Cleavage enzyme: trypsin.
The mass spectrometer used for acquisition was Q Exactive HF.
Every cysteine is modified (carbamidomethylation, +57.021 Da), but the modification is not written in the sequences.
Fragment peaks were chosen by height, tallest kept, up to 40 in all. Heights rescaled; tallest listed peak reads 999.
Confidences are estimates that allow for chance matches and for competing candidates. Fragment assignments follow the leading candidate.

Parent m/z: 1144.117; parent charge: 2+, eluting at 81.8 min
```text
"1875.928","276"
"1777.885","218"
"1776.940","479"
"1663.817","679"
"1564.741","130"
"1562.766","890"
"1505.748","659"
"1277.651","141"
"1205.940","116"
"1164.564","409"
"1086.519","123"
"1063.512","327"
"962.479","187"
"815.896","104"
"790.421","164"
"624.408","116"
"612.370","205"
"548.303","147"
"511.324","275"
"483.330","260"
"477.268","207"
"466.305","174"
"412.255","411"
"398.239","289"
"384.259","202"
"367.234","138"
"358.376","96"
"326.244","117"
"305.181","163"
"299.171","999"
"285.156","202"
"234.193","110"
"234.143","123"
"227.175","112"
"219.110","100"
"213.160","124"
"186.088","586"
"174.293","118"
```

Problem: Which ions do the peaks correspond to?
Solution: 234.143: y2 +SK, 305.181: y3 +A, 477.268: y5 +TA, 548.303: y6 +A, 790.421: y8 +EL, 962.479: y10 +GD, 1063.512: y11 +T, 1164.564: y12 +T, 1277.651: y13 +L, 1505.748: y15 +PM, 1562.766: y16 +G, 1663.817: y17 +T, 186.088: b2 +GQ, 299.171: b3 +L, 412.255: b4 +I, 511.324: b5 +V, 624.408: b6 +L, 384.259: a4, 483.330: a5, 213.160: IV internal, 227.175: LI internal, 326.244: LIV internal

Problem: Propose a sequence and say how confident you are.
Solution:
1. GQLIVLTGPMLTTGDELATAASK | 99%

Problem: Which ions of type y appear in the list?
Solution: y2, y3, y5, y6, y8, y10, y11, y12, y13, y15, y16 and y17.

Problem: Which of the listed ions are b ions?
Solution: b2, b3, b4, b5 and b6.

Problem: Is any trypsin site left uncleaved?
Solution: None present.

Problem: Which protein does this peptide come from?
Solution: NmrA-like domain-containing protein (ASPBRDRAFT_208055, A0A1L9UF33), residues 218 to 240.